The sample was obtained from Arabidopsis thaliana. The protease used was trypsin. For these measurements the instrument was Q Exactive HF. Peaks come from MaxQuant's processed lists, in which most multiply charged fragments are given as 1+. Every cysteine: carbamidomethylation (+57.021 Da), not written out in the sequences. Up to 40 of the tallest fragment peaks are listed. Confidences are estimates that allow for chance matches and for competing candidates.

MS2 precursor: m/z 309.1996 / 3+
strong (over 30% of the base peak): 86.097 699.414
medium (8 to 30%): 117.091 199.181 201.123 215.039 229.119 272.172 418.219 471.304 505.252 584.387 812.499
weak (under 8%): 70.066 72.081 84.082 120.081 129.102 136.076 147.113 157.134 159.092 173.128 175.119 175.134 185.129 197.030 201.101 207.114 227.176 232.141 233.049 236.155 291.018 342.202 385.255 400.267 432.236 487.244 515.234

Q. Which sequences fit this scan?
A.
1) LIDIAKPR	99%

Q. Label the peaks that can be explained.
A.
mz,ion
175.119,y1
272.172,y2
400.267,y3
471.304,y4
236.155,y4^2
584.387,y5
699.414,y6
812.499,y7
227.176,b2
342.202,b3
199.181,a2
157.134,internal IA-28
185.129,internal IA
201.123,internal ID-28
229.119,internal ID
70.066,immonium P
84.082,immonium K-17
86.097,immonium L/I

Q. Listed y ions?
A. y1, y2, y3, y4, y5, y6 and y7.